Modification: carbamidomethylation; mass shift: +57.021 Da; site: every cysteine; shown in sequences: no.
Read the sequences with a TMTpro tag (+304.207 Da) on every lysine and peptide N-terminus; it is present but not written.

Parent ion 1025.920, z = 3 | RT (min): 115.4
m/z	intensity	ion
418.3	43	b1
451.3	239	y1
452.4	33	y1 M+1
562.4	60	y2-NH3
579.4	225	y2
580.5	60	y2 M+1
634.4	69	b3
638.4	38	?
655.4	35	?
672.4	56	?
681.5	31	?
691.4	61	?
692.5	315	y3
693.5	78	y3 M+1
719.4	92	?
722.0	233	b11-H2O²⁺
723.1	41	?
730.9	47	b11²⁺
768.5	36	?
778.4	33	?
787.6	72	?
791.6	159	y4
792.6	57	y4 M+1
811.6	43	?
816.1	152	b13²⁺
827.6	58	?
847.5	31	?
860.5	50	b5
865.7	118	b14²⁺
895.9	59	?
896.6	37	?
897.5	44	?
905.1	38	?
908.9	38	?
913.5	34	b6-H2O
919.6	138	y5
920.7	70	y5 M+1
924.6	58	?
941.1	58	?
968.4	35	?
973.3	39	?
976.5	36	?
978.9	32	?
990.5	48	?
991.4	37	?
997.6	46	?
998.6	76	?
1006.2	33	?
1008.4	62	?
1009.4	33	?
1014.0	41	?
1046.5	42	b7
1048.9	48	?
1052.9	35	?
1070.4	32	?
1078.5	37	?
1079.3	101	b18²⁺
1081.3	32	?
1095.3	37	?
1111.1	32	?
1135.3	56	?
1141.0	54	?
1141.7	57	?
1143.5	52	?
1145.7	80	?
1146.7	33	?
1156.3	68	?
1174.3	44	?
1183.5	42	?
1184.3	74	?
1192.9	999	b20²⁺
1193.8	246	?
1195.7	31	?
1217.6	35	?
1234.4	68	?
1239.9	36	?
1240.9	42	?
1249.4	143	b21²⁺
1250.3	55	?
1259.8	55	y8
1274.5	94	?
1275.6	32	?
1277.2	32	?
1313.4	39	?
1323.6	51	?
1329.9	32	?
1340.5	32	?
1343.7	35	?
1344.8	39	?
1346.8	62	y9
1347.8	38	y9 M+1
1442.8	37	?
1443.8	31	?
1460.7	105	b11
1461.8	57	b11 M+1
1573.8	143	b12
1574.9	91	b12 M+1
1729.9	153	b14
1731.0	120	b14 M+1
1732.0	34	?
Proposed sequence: ISEPEADVESVLGVSNLLQVLQK
Certainty: 99%
Other possibilities: none found
Modified residues: only the fixed ones
Elemental formula: C124[13C]14H233N29[15N]4O44
Share of listed intensity explained: 57%
Taxon: Homo sapiens
Order not fixed by the main ion series: S2-E3, P4-E5, A6-D7, V8-V11, N16-L18

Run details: The material is from Homo sapiens. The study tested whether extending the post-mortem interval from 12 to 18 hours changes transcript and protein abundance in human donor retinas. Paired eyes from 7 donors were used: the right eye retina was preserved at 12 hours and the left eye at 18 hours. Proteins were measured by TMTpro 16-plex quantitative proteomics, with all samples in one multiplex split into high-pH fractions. The sample: material: retina (macular punch inferior to fovea); mixed in multiplex: post-mortem interval 12 h and 18 h, 7 donors; fraction: high pH fraction 32% acetonitrile. Protein digestion was performed with trypsin. Acquisition details: instrument Orbitrap Eclipse, fragmentation CID. Fragment tolerance: 0.5 m/z.